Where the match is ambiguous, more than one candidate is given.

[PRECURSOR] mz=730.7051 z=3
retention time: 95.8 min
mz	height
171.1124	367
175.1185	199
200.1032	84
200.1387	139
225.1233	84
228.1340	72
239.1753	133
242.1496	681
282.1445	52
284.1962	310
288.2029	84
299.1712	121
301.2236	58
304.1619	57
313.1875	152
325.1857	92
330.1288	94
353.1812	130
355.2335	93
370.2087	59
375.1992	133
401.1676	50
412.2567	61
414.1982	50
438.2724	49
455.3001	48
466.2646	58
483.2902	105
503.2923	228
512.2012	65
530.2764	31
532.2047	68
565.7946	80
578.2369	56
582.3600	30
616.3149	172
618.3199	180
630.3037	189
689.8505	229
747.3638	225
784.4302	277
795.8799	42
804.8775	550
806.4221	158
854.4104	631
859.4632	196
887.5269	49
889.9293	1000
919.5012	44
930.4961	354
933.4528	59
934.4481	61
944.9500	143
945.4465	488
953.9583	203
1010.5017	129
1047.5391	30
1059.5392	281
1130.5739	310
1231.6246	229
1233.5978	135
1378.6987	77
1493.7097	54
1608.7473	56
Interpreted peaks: {"y1": 175.12, "y2": 304.16, "y3": 375.20, "y4": 503.29, "y5": 618.32, "y7": 859.46, "y8": 930.50, "y9": 1059.54, "y9²⁺": 530.28, "y10": 1130.57, "y10²⁺": 565.79, "y11": 1231.62, "y11²⁺": 616.31, "y12": 1378.70, "y12²⁺": 689.85, "y13": 1493.71, "y13²⁺": 747.36, "y14": 1608.75, "y14²⁺": 804.88, "y15²⁺": 854.41, "y16²⁺": 889.93, "y17²⁺": 953.96, "y18²⁺": 1010.50, "b2": 171.11, "b3": 284.20, "b4": 412.26, "b5": 483.29, "b6": 582.36, "y17-H2O²⁺": 944.95, "y17-NH3²⁺": 945.45, "b5-NH3": 466.26, "a5": 455.30, "internal QA": 200.10, "internal KA": 200.14, "internal LQ": 242.15, "internal QAV": 299.17, "internal LQA": 313.19, "internal VDD": 330.13, "internal LLQ": 355.23, "internal AVDD": 401.17, "internal QAVD": 414.20}
Putative peptide: GLLQAVDDFTAEAQLDKAER 99%
Formula: C94H152N26O34 | Precursor error: -1.3 ppm | Matched intensity: 81% | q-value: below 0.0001 | Observed mass: 2189.093 Da | Order not fixed by the main ion series: G1-L2, Q14-L15

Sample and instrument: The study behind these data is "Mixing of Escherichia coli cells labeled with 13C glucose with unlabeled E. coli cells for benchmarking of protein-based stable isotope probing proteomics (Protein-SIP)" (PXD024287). The sample was obtained from Escherichia coli. Sample details: strain: K-12; material: cell pellet; medium: M9 minimal medium with glucose. Proteolytic enzyme: trypsin. Tandem mass spectra were obtained on Q Exactive Plus by means of HCD fragmentation.